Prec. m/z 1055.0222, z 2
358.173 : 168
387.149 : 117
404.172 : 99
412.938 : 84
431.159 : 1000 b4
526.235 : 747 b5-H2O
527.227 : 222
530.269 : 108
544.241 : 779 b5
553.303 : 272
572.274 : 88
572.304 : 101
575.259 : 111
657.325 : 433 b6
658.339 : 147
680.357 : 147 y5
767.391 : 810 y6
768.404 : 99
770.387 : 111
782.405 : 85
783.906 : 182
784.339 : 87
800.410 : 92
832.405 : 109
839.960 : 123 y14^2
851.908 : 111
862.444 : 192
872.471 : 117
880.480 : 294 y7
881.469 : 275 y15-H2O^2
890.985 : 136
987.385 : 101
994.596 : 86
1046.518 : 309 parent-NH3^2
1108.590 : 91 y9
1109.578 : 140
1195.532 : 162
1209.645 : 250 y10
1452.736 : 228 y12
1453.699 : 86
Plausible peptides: {"C(+39.99)SVTLLNETDILSQYLEK": "35%"}
Neutral mass: 2108.030 Da

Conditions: Species: Homo sapiens. Conditions of this sample: material: esophagogastric junction tissue. enzyme=trypsin. These spectra were measured on autoflex.